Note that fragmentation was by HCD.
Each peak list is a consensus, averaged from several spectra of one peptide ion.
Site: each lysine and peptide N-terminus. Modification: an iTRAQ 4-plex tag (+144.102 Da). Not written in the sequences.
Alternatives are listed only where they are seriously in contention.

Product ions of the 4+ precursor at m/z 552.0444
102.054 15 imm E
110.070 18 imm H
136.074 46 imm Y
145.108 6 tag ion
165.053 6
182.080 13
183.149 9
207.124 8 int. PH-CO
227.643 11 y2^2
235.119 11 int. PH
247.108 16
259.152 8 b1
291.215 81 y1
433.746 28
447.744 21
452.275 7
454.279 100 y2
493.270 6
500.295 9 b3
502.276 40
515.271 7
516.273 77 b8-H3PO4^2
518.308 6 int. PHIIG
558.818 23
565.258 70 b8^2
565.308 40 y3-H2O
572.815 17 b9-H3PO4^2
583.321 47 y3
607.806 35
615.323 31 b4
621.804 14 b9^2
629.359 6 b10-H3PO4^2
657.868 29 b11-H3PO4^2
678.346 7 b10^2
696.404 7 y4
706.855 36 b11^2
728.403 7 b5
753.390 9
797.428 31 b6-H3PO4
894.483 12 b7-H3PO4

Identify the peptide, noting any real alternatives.
#1 NLQDLS[Phospho]PHIIGPIEYK - high, 99%

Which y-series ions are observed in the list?
y1, y2, y3 and y4.

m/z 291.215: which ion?
For m/z 291.215, the assignment is y1: the last residue (K), charge 1+.